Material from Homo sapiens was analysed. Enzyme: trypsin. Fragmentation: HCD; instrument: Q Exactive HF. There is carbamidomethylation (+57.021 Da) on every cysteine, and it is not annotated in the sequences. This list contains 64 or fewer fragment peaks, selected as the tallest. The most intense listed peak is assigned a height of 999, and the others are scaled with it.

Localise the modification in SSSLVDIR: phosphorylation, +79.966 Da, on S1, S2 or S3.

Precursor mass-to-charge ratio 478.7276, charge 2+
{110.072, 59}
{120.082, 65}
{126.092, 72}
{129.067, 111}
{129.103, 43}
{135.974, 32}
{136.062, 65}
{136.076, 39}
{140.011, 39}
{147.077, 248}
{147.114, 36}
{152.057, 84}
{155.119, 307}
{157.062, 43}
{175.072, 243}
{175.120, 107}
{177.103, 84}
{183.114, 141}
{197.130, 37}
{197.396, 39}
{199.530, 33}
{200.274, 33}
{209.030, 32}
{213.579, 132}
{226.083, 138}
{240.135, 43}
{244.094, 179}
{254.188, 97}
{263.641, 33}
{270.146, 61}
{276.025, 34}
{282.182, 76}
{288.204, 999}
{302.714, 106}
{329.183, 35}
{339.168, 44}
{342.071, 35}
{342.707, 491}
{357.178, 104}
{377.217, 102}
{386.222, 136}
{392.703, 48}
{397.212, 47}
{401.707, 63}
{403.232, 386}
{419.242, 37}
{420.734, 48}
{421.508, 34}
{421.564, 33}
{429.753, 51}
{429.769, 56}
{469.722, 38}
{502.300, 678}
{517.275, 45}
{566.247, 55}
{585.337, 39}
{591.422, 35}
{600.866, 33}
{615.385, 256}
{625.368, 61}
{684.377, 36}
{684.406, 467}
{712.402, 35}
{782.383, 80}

S3 fits b2 at 175.072 and y6 at 782.383; the alternative, S2, fails to. Supporting ion data: b2 at 175.072 and y6 at 782.383. Fit: S3, not S1. Position of the modification: S3. Written out: SSS(ph)LVDIR.

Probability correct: 99%
Peak labels:
  147.08 a2
  157.06 b2-H2O
  175.07 b2
  175.12 y1
  244.09 b3-H3PO4
  288.20 y2
  342.07 b3
  342.71 y6-H3PO4²⁺
  357.18 b4-H3PO4
  386.22 y7-H3PO4²⁺
  403.23 y3
  469.72 p-H2O²⁺
  502.30 y4
  615.39 y5
  684.41 y6-H3PO4
  782.38 y6